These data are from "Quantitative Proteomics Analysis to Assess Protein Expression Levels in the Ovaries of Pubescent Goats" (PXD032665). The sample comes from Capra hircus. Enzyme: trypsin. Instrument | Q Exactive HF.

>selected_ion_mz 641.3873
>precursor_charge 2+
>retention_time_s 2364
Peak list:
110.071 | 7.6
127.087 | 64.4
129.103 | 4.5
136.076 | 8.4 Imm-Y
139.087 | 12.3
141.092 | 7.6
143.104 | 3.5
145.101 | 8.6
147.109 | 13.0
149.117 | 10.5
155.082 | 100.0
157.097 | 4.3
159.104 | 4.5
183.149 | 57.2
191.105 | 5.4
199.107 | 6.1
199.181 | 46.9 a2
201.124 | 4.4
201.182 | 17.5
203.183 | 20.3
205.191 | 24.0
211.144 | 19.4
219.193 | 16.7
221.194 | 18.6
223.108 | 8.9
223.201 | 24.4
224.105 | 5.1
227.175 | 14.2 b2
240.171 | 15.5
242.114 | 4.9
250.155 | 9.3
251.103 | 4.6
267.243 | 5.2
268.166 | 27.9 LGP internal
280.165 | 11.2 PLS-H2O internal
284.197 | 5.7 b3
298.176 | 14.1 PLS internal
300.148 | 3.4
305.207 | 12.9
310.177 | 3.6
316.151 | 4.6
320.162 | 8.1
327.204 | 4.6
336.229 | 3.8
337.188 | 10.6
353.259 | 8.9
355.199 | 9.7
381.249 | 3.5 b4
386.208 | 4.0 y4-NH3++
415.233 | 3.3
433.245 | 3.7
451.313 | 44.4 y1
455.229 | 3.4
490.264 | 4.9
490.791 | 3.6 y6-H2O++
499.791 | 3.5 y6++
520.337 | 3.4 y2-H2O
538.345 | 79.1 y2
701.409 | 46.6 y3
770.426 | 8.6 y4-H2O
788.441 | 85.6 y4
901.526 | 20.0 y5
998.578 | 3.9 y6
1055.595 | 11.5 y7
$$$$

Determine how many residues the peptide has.
The peptide is 9 residues long.

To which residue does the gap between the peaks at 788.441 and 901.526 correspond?
Observed difference: 113.085. Matching residue: leucine or isoleucine (L/I). Residue mass: 113.084.

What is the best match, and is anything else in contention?
ILGPLSYSK(+304.21)
Confidence: 0.99
Alternatives: n/a